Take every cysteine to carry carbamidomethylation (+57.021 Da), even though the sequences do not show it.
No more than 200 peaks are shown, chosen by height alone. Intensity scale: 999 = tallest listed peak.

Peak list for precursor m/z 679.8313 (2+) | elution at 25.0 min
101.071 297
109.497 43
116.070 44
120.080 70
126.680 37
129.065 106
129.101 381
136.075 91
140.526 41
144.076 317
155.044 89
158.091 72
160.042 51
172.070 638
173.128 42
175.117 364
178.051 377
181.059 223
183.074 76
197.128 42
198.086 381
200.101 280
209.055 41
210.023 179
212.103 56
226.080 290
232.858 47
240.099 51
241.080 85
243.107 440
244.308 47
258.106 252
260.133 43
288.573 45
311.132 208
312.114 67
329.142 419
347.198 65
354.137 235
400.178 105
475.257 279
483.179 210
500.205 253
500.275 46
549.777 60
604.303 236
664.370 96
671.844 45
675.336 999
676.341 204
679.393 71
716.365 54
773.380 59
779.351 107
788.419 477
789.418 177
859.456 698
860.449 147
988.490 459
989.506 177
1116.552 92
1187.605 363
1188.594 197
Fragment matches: {"675.336": "y(6)", "859.456": "y(8)", "172.070": "b(1)", "788.419": "y(7)", "988.490": "y(9)", "243.107": "b(2)", "329.142": "internal-AQE", "175.117": "y(1)", "144.076": "a(1)", "101.071": "Imm-Q", "226.080": "b(2)-NH3", "200.101": "internal-AQ", "475.257": "y(4)", "500.205": "b(4)", "258.106": "internal-QE", "604.303": "y(5)", "354.137": "b(3)-NH3", "483.179": "b(4)-NH3", "311.132": "internal-AQE-H2O", "676.341": "y(6) M+1", "789.418": "y(7) M+1", "400.178": "internal-AQEA", "1116.552": "y(10)", "158.091": "y(1)-NH3", "347.198": "y(3)", "549.777": "y(10)-H2O 2+"}
Likeliest peptide: (carb)-QAQEAIAEQATR
Reliability: 75%
Alternatives: something else, probability 25%
Measured neutral mass: 1357.648 Da

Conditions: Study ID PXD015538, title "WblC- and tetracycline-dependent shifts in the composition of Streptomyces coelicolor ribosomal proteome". Derived from Streptomyces coelicolor A3(2). The study tests whether the antibiotic-responsive transcription factor WblC (WhiB7) changes the protein composition of ribosomes during tetracycline stress in Streptomyces coelicolor. 70S ribosome fractions from untreated wild type, tetracycline-treated wild type and tetracycline-treated ΔwblC cells were compared by label-free quantitative proteomics. Experimental condition: strain: A3(2); material: 70S ribosome fraction; genotype: wild type; treatment: untreated. The digesting enzyme was trypsin. Tandem mass spectra were obtained on Q Exactive by means of HCD fragmentation.